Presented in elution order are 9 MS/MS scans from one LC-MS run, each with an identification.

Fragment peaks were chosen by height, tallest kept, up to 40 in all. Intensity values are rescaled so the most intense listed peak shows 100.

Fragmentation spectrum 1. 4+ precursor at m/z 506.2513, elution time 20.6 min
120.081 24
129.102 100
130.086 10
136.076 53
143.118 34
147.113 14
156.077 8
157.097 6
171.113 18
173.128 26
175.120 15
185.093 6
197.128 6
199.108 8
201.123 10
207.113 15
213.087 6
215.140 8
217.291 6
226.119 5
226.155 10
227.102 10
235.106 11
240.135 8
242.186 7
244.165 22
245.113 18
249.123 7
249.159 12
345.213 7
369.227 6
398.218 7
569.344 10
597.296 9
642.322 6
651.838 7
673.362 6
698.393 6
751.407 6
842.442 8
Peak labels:
147.113 y1 +K
244.165 y2 +P
345.213 y3 +T
597.296 y5 +HD
171.113 b2 +VA
129.102 y1-H2O
130.086 y1-NH3
226.155 y2-H2O
143.118 a2
120.081 imm(F)
136.076 imm(Y)
Peptide: VAYLKEFEDSDKHDTPK
Match confidence: 0.90
Lower-ranked matches: none found
Calculated mass: 2020.9742 Da
Share of listed intensity explained: 54%
Order not shown by the fragments: V1-A2, Y3-K12, H13-D14

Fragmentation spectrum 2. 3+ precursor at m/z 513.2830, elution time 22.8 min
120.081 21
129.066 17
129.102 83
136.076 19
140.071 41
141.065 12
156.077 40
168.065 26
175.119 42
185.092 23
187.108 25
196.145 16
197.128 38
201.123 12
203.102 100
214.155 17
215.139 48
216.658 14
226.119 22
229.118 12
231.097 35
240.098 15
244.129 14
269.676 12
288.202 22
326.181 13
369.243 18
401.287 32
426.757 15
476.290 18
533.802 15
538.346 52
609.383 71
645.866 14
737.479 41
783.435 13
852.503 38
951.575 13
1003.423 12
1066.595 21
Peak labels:
175.119 y1 +R
288.202 y2 +L
401.287 y3 +L
538.346 y4 +H
269.676 y4^2
609.383 y5 +A
737.479 y6 +K
369.243 y6^2
852.503 y7 +D
426.757 y7^2
951.575 y8 +V
476.290 y8^2
1066.595 y9 +D
533.802 y9^2
231.097 b2 +TE
645.866 y11-NH3^2
203.102 a2
201.123 internal-LD-CO
229.118 internal-LD
244.129 internal-DK
Peptide: TEQLDVDKAHLLR
Match confidence: 0.99
Lower-ranked matches: none found
Calculated mass: 1536.8260 Da
Share of listed intensity explained: 54%
Order not shown by the fragments: T1-E2, Q3-L4

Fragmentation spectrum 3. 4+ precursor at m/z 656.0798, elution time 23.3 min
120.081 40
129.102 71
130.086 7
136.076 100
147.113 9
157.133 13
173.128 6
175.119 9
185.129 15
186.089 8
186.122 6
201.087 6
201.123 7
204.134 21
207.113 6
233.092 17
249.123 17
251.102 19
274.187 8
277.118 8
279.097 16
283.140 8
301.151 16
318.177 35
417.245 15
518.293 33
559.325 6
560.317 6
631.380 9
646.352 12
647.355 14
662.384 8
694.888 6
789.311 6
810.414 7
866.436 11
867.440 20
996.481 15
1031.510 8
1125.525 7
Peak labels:
147.113 y1 +K
204.134 y2 +G
318.177 y3 +N
417.245 y4 +V
518.293 y5 +T
631.380 y6 +L
1031.510 y10
279.097 b2 +YD
789.311 b7
129.102 y1-H2O
130.086 y1-NH3
186.122 y2-H2O
301.151 y3-NH3
251.102 a2
173.128 internal-TV-CO
186.089 internal-GQ
201.123 internal-TV
120.081 imm(F)
136.076 imm(Y)
Peptide: YDSTHGQFKGEIKVDGNNLTVNGK
Match confidence: 0.90
Lower-ranked matches: none found
Calculated mass: 2620.2881 Da
Share of listed intensity explained: 66%
Order not shown by the fragments: Y1-D2, S3-Q7, F8-V14, D15-N18

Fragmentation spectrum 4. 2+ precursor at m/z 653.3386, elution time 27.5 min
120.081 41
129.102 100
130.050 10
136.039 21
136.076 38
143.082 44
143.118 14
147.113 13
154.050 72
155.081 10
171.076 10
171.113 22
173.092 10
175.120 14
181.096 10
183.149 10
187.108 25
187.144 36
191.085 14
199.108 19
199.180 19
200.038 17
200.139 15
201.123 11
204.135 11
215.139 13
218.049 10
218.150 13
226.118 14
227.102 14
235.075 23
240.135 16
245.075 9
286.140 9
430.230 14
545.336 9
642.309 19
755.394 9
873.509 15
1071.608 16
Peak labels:
147.113 y1 +K
218.150 y2 +A
545.336 y5 +DLV
873.509 y9
1071.608 y11 +PT
235.075 b2 +SM[+15.9949]
129.102 y1-H2O
200.139 y2-H2O
201.123 y2-NH3
171.076 b2-CH4SO
Peptide: SM[+15.9949]PTSGAIDLVAK
Match confidence: 0.90
Lower-ranked matches: none found
Calculated mass: 1304.6646 Da
Share of listed intensity explained: 28%
Order not shown by the fragments: S1-M2, P3-T4, S5-I8, D9-V11

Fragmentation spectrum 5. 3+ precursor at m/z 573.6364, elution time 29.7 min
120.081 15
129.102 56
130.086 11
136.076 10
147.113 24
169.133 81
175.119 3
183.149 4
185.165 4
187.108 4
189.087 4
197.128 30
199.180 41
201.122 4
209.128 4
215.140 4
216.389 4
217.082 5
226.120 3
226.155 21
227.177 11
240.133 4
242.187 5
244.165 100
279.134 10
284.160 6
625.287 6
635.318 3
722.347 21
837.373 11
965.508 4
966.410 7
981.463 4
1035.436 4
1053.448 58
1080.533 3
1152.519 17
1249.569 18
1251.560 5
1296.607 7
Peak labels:
147.113 y1 +K
244.165 y2 +P
965.508 y8
1080.533 y9 +D
1296.607 y11 +SE
227.177 b2 +IL
129.102 y1-H2O
130.086 y1-NH3
226.155 y2-H2O
199.180 a2
284.160 internal-PVS
136.076 imm(Y)
Peptide: ILPVSEDSSYRLDPK
Match confidence: 0.90
Lower-ranked matches: none found
Calculated mass: 1717.8887 Da
Share of listed intensity explained: 46%
Order not shown by the fragments: P3-V4, S5-E6, S8-D13

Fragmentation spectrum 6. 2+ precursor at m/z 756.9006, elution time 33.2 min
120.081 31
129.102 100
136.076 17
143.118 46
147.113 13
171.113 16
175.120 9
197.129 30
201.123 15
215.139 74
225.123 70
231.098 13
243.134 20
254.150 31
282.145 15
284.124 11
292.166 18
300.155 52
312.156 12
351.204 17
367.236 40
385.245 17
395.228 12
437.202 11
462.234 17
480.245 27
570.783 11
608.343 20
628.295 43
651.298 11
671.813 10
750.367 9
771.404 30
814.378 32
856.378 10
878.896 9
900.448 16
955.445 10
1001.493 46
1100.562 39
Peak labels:
147.113 y1 +K
351.204 y3 +GF
480.245 y4 +E
608.343 y5 +K
771.404 y6 +Y
900.448 y7 +E
1001.493 y8 +T
1100.562 y9 +V
243.134 b2 +EL
300.155 b3 +G
129.102 y1-H2O
462.234 y4-H2O
225.123 b2-H2O
282.145 b3-H2O
395.228 b4-H2O
215.139 a2
143.118 internal-LG-CO
171.113 internal-LG
201.123 internal-VT
231.098 internal-TE
292.166 internal-YK
120.081 imm(F)
136.076 imm(Y)
Peptide: ELGIVTEYKEGFK
Match confidence: 0.99
Lower-ranked matches: none found
Calculated mass: 1511.7872 Da
Share of listed intensity explained: 70%
Order not shown by the fragments: E1-L2, G11-F12

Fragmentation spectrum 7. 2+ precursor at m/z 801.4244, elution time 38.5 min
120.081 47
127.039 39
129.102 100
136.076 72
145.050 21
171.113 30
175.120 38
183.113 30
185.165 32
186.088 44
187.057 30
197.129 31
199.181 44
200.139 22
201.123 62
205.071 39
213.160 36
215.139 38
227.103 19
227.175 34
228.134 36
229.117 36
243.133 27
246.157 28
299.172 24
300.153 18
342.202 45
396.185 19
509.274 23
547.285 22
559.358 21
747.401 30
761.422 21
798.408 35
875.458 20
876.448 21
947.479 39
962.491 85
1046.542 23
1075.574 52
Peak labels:
175.120 y1 +R
246.157 y2 +A
547.285 y5 +ATE
747.401 y7 +SI
875.458 y8 +Q
962.491 y9 +S
1075.574 y10 +L
229.117 b2 +EV
300.153 b3 +A
396.185 b4-H2O
509.274 b5-H2O
201.123 a2
299.172 internal-ANL
Peptide: EVANLLSQSIATEAR
Match confidence: 0.99
Lower-ranked matches: none found
Calculated mass: 1600.8420 Da
Share of listed intensity explained: 32%
Order not shown by the fragments: E1-V2, N4-L5, S9-I10, A11-E13

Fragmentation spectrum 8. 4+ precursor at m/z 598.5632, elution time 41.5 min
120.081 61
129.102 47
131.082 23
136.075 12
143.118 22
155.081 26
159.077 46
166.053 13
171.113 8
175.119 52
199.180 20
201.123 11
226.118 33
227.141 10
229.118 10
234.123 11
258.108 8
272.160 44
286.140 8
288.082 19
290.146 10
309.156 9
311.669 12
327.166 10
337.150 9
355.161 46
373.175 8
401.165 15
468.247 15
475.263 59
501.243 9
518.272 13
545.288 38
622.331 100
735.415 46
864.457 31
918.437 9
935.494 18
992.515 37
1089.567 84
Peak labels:
175.119 y1 +R
290.146 y2 +D
475.263 y4 +GK
622.331 y5 +F
311.669 y5^2
735.415 y6 +I
864.457 y7 +E
935.494 y8 +A
468.247 y8^2
992.515 y9 +G
1089.567 y10 +P
545.288 y10^2
159.077 b2 +TG
272.160 b3 +L
131.082 a2
143.118 internal-GL-CO
155.081 internal-PG
171.113 internal-GL
201.123 internal-LD-CO
226.118 internal-QP
229.118 internal-LD
258.108 internal-GAE
286.140 internal-DGI
288.082 internal-DDG
355.161 internal-PGAE
401.165 internal-LDDG
518.272 internal-KNFQ
120.081 imm(F)
Peptide: TGLLDDGIKNFQPGAEIFGKDR
Match confidence: 0.99
Lower-ranked matches: none found
Calculated mass: 2390.2230 Da
Share of listed intensity explained: 84%
Order not shown by the fragments: T1-G2, L4-Q12, G19-K20

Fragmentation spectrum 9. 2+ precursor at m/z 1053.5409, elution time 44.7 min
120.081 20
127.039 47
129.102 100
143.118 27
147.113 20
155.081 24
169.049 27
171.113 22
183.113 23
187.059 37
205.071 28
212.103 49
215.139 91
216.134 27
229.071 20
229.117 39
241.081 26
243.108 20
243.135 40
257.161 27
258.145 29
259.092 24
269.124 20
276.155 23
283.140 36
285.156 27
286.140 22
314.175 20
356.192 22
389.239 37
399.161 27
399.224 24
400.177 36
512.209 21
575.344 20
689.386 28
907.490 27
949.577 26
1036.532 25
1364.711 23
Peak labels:
147.113 y1 +K
276.155 y2 +E
389.239 y3 +I
575.344 y5 +SV
689.386 y6 +N
907.490 y8 +AF
1036.532 y9 +E
1364.711 y13
171.113 b2 +AV
285.156 b4 +GG
129.102 y1-H2O
258.145 y2-H2O
143.118 a2
257.161 a4
286.140 internal-GLD
120.081 imm(F)
Peptide: AVGGGLDATGGTIEAFNSVIEK
Match confidence: 0.90
Lower-ranked matches: none found
Calculated mass: 2105.0641 Da
Share of listed intensity explained: 39%
Order not shown by the fragments: A1-V2, G5-T9, G10-I13, A15-F16, S18-V19

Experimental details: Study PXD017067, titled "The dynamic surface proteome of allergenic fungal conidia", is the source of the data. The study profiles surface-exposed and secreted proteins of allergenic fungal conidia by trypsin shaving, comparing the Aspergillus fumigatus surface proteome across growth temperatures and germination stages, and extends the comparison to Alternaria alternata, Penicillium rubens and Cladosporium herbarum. The sample: organism: Alternaria alternata; material: resting conidia. Peptides were generated by digestion with trypsin. Instrument for these spectra: Q Exactive.